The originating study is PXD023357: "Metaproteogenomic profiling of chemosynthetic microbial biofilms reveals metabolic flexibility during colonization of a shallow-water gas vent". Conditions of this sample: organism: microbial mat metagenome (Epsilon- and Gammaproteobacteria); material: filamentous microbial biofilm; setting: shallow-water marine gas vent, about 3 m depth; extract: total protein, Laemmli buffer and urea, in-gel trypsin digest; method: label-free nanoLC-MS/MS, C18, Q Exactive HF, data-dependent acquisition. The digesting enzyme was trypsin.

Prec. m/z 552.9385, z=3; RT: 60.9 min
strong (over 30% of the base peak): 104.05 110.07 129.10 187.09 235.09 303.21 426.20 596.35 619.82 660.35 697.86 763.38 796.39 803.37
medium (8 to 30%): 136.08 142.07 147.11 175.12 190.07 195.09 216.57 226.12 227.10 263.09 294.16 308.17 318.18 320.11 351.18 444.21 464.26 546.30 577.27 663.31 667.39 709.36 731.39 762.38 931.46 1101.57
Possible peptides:
1. MMGVHGVK[Methyl]PEMQGNK [about even]
Observed mass: 1655.794 Da
Annotated peaks: 147.11 [y1], 318.18 [y3], 577.27 [y5], 803.37 [y7], 1101.57 [y10], 619.82 [y11²⁺], 697.86 [y13²⁺], 763.38 [y14²⁺], 263.09 [b2], 320.11 [b3], 129.10 [y1-H2O], 660.35 [y12-H2O²⁺], 235.09 [a2], 195.09 [internal HG], 227.10 [internal PE], 294.16 [internal GVH], 351.18 [internal GVHG], 104.05 [imm M], 110.07 [imm H]